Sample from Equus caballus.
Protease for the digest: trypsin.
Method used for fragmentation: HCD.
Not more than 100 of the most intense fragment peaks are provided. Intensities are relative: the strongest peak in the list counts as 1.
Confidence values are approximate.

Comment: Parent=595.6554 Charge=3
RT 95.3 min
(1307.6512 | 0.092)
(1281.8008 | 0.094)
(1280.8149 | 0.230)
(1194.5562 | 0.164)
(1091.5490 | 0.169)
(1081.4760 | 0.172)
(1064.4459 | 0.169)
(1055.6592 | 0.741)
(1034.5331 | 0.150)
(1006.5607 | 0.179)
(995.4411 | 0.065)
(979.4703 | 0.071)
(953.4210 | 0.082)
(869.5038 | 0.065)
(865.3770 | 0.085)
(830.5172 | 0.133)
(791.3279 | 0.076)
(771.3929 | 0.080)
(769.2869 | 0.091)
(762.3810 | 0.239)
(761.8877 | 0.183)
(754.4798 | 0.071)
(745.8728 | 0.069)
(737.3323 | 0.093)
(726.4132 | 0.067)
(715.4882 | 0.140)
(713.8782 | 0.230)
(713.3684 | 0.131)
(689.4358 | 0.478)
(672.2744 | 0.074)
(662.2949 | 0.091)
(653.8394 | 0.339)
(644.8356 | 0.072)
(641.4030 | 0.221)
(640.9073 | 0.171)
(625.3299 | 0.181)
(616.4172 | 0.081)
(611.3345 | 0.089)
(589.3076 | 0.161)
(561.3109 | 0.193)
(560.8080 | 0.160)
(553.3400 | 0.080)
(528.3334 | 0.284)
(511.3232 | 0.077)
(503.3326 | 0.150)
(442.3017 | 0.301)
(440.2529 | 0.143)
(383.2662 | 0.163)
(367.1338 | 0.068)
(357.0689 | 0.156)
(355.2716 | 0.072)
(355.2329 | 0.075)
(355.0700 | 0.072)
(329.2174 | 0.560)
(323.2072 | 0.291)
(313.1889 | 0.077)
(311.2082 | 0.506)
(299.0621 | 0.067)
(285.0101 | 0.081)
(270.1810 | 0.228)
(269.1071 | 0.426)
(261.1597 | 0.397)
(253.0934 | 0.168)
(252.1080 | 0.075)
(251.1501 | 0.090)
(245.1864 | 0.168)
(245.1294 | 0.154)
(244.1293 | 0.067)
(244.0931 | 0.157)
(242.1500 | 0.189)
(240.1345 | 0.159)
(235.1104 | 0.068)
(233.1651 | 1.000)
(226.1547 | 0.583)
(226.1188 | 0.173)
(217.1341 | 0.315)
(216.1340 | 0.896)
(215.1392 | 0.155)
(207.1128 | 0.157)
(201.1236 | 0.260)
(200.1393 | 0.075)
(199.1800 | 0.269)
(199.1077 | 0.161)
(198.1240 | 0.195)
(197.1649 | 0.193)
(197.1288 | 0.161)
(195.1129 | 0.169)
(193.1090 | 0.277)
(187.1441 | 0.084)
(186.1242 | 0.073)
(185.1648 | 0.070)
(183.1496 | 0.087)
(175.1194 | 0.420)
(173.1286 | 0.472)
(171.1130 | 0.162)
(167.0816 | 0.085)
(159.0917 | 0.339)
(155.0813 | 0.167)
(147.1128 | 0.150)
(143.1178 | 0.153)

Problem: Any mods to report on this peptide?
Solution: None.

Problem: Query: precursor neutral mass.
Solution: With 1.00728 as the proton mass, (m/z − 1.00728) × 3 = 1783.944 Da.

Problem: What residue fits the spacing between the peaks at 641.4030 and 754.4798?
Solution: Difference 113.0768, in line with leucine or isoleucine (L/I) (residue mass 113.0841).

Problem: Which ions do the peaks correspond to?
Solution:
245.19 → y2
216.13 → b2
329.22 → b3
442.30 → b4
641.40 → b6
754.48 → b7
869.50 → b8
1006.56 → b9
560.81 → b10^2
625.33 → b11^2
653.84 → b12^2
198.12 → b2-H2O
199.11 → b2-NH3
311.21 → b3-H2O
644.84 → b12-H2O^2
761.89 → b14-H2O^2
313.19 → internal IQA
355.23 → internal LIQ
355.27 → internal KLI
367.13 → internal DHN
561.31 → b10^2+i

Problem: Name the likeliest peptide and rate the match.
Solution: SKLIQAIDHNEGFSLI (confidence 0.99)

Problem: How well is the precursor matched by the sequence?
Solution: The expected m/z is 595.6562, making the error -1.4 ppm.

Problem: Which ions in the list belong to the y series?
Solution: y2.

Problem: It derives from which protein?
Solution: Probable E3 ubiquitin-protein ligase HERC4 (HERC4, F6QI34), residues 1014 to 1029; the same sequence is also encoded elsewhere (other genes: 1).